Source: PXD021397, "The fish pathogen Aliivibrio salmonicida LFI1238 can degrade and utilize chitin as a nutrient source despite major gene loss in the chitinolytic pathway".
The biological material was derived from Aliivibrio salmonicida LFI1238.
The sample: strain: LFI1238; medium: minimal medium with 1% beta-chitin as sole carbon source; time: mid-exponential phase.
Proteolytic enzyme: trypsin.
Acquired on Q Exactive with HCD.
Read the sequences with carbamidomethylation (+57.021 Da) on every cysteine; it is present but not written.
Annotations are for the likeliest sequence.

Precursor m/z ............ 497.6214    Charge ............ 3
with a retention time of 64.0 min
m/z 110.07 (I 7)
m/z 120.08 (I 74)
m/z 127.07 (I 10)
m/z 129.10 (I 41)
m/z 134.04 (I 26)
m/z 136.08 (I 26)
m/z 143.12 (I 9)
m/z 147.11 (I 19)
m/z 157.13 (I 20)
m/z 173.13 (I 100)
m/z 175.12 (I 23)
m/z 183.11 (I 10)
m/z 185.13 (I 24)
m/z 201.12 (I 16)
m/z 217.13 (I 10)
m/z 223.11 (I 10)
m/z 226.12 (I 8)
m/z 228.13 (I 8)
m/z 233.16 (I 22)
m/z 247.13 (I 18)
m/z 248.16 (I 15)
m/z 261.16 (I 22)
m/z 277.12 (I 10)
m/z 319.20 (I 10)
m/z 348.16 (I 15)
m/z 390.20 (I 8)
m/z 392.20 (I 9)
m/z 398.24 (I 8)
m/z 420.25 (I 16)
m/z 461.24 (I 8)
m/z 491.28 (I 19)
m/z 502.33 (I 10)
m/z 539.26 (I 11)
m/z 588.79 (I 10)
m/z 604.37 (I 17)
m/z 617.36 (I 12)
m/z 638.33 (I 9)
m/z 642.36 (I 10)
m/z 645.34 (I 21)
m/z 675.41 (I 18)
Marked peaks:
147.11 y1+
248.16 y2+
319.20 y3+
420.25 y4+
491.28 y5+
604.37 y6+
675.41 y7+
261.16 b2+
390.20 b3+
461.24 b4+
129.10 y1-H2O+
233.16 a2+
348.16 int. FEA
120.08 immonium F
Proposed peptide: IFEALEIALATATK (almost certain)
Error: +2.1 ppm; Intensity explained: 41%; From protein: Transcription termination/antitermination protein NusA (nusA, B6ENE1); Protein positions: 23-36; Protein's organism: Aliivibrio salmonicida; Observed mass: 1489.842 Da